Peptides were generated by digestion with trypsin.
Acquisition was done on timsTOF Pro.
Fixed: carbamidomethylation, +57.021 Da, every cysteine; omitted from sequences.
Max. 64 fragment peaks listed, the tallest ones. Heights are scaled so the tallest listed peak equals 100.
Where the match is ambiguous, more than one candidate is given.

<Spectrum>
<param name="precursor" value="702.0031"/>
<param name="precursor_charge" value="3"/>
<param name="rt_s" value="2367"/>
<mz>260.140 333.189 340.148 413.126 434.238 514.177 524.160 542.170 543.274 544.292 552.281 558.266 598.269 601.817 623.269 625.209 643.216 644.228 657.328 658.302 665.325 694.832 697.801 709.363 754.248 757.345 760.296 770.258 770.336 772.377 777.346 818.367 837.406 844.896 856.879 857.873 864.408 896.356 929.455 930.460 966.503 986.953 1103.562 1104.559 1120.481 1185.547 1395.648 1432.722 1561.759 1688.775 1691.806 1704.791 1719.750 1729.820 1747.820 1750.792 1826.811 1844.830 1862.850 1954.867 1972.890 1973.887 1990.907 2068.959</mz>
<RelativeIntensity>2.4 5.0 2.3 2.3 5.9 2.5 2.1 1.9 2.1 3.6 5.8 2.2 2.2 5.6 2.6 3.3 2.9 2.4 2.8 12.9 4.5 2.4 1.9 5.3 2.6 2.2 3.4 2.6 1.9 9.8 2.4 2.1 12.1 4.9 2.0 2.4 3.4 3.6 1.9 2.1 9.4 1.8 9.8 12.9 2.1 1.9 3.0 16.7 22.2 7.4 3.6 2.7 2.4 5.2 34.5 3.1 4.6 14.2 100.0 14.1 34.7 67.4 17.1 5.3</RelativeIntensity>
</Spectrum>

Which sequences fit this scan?
LQDGEETEVHKEFQTWK (0.99)

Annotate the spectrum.
333.189	y2
434.238	y3
709.363	y5
966.503	y7
1103.562	y8
552.281	y8++
601.817	y9++
1432.722	y11
1561.759	y12
1747.820	y14
1862.850	y15
1990.907	y16
1395.648	b12
544.292	y4-H2O
543.274	y8-H2O++
657.328	y10-H2O++
772.377	y12-H2O++
1729.820	y14-H2O
1844.830	y15-H2O
1972.890	y16-H2O
1973.887	y16-NH3
986.953	y16-H2O++
340.148	b3-NH3
1120.481	b10-H2O
1104.559	y8 isotope

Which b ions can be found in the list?
b12.

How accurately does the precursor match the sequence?
The theoretical value, m/z 702.0042, yields a relative error of -1.6 ppm.